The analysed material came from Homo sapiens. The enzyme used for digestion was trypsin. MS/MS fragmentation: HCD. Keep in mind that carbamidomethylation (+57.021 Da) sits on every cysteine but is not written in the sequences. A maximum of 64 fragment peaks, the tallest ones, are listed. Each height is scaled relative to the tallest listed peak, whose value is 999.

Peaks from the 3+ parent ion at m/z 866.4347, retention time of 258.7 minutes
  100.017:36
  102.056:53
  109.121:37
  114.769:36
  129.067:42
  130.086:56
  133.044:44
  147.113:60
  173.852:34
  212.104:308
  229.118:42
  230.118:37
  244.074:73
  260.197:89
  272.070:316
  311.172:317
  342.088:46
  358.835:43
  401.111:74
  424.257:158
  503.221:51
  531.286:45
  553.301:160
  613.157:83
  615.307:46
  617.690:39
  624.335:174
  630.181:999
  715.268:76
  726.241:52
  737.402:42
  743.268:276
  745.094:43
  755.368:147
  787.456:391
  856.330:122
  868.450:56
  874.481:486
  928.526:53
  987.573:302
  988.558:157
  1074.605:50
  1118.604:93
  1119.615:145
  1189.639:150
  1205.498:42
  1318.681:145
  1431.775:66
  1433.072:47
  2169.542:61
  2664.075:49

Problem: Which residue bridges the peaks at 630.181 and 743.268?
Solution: The peaks are 113.087 apart, matching leucine or isoleucine (L/I) with residue mass 113.084.

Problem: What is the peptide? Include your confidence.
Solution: [Gln->pyro-Glu]-QCENDIIPNVLEAMISGELDILK, 0.99

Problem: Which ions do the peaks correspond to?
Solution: 102.056 (imm. E), 130.086 (y1-NH3), 133.044 (imm. C(cam)), 147.113 (y1), 212.104 (internal PN), 229.118 (internal DI), 244.074 (a2), 260.197 (y2), 272.070 (b2), 311.172 (internal PNV), 401.111 (b3), 424.257 (internal IPNV), 553.301 (internal PNVLE), 613.157 (b5-NH3), 624.335 (internal PNVLEA), 630.181 (b5), 715.268 (a6), 726.241 (b6-NH3), 743.268 (b6), 787.456 (y7), 874.481 (y8), 987.573 (y9), 1118.604 (y10), 1189.639 (y11), 1318.681 (y12), 1431.775 (y13)

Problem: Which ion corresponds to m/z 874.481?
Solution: The signal at m/z 874.481 corresponds to y8, namely the last 8 residues (SGELDILK), charge 1+.